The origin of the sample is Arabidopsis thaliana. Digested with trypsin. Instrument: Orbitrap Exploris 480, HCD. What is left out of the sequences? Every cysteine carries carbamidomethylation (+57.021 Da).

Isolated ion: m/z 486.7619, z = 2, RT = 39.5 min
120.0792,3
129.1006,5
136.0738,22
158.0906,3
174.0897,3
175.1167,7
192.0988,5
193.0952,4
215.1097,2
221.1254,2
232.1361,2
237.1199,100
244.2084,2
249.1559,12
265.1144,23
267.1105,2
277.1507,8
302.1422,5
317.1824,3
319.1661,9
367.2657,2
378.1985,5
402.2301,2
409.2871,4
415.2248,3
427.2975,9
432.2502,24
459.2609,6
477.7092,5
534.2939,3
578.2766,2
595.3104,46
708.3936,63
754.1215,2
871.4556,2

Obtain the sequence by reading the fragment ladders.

Charge 2+ and m/z 486.7619 put the neutral mass of the precursor at 971.509 Da.

We read the y series from the C-terminus, starting from water plus a proton (19.018):
y1 175.1167: +156.0989 = R
y2 232.1361: +57.0194 = G
y3 319.1661: +87.0300 = S
y4 432.2502: +113.0841 = L/I
y5 595.3104: +163.0602 = Y
y6 708.3936: +113.0832 = L/I
y7 871.4556: +163.0620 = Y
Subtract the last y ion from the whole peptide (MH+): 101.06 = T

Stepping through the b ions from the N-terminus, beginning from a proton (1.007):
b2 265.1144: +264.1071 = a gap, perhaps T + Y
b3 378.1985: +113.0841 = L/I

The peptide comes out as TYLYLSGR, calculated mass 971.508 Da. Caveat: nothing in these steps tells L from I.

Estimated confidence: high, 99%
Marked peaks:
mz,ion
136.0738,imm Y
158.0906,y1-NH3
175.1167,y1
215.1097,y2-NH3
232.1361,y2
237.1199,a2
249.1559,int. YL-CO
265.1144,b2
277.1507,int. YL
302.1422,y3-NH3
319.1661,y3
378.1985,b3
415.2248,y4-NH3
432.2502,y4
595.3104,y5
708.3936,y6
871.4556,y7